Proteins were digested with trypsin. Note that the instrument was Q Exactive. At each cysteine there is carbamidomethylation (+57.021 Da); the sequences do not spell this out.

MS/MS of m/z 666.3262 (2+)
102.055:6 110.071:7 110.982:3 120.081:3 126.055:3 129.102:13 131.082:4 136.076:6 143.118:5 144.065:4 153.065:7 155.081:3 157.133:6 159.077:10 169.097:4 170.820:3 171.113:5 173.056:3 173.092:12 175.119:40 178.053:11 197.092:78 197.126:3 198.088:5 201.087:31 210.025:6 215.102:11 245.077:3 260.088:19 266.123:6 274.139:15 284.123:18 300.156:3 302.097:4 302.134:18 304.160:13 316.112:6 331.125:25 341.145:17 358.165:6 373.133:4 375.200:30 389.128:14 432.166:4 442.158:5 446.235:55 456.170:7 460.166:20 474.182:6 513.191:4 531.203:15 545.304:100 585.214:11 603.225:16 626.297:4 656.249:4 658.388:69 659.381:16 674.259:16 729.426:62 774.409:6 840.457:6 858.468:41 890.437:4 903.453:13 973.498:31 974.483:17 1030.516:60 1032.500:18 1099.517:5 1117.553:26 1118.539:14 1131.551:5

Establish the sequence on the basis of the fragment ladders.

Given a precursor m/z of 666.3262 and a charge of 2+, the neutral mass equals 1330.638 Da.

y-ion ladder, read starting at the C-terminus, from H2O plus a proton (19.018):
y1 175.119: +156.101 = R
y2 304.160: +129.041 = E
y3 375.200: +71.040 = A
y4 446.235: +71.035 = A
y5 545.304: +99.069 = V
y6 658.388: +113.084 = L/I
y7 729.426: +71.038 = A
y8 858.468: +129.042 = E
y9 973.498: +115.030 = D
y10 1030.516: +57.018 = G
y11 1117.553: +87.037 = S
Delta mass, final y ion to intact peptide (MH+): 214.09 = a gap consistent with D + V

b-ion series, N-terminus onward, starting at 1.007 (a proton):
b1 144.065: +143.058 = T with the terminal +42.01
b2 215.102: +71.037 = A
b3 302.134: +87.032 = S
b5 474.182: +172.048 = a gap consistent with D + G
b6 603.225: +129.043 = E
b7 674.259: +71.034 = A

Record: peptide [Acetyl]-TASGDEAIVAAER, matched; mass 1330.636 Da, calculated. The steps do not tell L from I, so the letters chosen there are not shown by the ladders.

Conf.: firm
Matched peaks: 175.119 [y1], 304.160 [y2], 375.200 [y3], 446.235 [y4], 545.304 [y5], 658.388 [y6], 729.426 [y7], 858.468 [y8], 973.498 [y9], 1030.516 [y10], 1117.553 [y11], 144.065 [b1], 215.102 [b2], 302.134 [b3], 474.182 [b5], 603.225 [b6], 674.259 [b7], 840.457 [y8-H2O], 197.092 [b2-H2O], 284.123 [b3-H2O], 341.145 [b4-H2O], 456.170 [b5-H2O], 585.214 [b6-H2O], 656.249 [b7-H2O], 274.139 [a3], 131.082 [int(AS-CO)], 143.118 [int(VA-CO)], 159.077 [int(AS)], 171.113 [int(VA)], 173.056 [int(GD)], 173.092 [int(EA-CO)], 201.087 [int(EA)], 245.077 [int(DE)], 260.088 [int(SGD)], 302.097 [int(GDE)], 316.112 [int(DEA)], 331.125 [int(ASGD)], 373.133 [int(GDEA)], 389.128 [int(SGDE)], 102.055 [immonium E]